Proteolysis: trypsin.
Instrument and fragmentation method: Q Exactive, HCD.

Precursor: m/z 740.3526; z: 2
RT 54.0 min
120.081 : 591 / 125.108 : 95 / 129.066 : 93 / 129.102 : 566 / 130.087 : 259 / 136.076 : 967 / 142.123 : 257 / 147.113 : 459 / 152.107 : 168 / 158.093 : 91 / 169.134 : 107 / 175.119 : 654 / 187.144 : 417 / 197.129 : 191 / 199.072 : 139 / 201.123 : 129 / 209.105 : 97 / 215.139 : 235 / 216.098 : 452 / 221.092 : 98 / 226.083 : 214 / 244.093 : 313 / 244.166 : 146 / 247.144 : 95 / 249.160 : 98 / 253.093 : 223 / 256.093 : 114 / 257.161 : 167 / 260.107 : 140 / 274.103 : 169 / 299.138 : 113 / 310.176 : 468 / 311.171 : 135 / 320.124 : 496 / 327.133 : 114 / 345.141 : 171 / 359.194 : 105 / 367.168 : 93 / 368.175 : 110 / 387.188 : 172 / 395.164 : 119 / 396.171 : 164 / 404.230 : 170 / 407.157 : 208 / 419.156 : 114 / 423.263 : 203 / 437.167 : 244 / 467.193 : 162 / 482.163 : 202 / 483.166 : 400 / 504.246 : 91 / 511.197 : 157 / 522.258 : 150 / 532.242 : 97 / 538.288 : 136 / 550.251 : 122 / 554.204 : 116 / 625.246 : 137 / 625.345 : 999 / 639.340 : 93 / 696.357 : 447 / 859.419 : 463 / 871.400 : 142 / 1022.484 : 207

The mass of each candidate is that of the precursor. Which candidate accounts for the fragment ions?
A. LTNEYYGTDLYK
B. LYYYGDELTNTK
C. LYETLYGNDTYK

Candidate A, LTNEYYGTDLYK. Per candidate, the matched b and y ions number 9 for A, 1 for B and 2 for C.

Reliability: 99%
Peaks accounted for:
* 147.113 = y1
* 310.176 = y2
* 423.263 = y3
* 538.288 = y4
* 639.340 = y5
* 696.357 = y6
* 859.419 = y7
* 1022.484 = y8
* 215.139 = b2
* 129.102 = y1-H2O
* 130.087 = y1-NH3
* 197.129 = b2-H2O
* 311.171 = b3-H2O
* 187.144 = a2
* 256.093 = GTD-H2O internal
* 274.103 = GTD internal
* 327.133 = TNE-H2O internal
* 345.141 = TNE internal
* 387.188 = GTDL internal
* 407.157 = NEY internal
* 437.167 = YGTD internal
* 136.076 = Y immonium